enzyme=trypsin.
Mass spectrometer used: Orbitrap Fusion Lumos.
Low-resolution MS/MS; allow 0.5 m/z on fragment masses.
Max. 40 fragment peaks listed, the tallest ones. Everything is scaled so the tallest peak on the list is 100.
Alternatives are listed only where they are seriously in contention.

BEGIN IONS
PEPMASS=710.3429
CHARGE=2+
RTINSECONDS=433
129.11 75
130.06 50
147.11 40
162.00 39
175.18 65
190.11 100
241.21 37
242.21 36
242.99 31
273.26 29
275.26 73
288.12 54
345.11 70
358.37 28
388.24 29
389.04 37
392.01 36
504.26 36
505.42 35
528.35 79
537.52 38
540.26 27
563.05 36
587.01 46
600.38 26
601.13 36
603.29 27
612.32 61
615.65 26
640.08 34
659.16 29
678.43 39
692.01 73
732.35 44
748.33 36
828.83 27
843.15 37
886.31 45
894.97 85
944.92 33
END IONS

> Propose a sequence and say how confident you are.
[Acetyl]-M[Oxidation]DGGDDGNLVIKK
Confidence in the match: 99%

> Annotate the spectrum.
y1 = 147.11, y2 = 275.26, y3 = 388.24, y5 = 600.38, y8 = 886.31, y12++ = 615.65, b1 = 190.11, y1-H2O = 129.11, a1 = 162.00

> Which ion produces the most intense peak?
The peak at m/z 190.11 comes from b1, that is, the first residue (M), charge 1+.

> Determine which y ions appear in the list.
y1, y2, y3, y5, y8 and y12.

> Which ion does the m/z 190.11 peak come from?
At m/z 190.11 the ion is b1, which denotes the first residue (M), charge 1+.

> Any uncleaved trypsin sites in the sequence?
missed=1; after K12.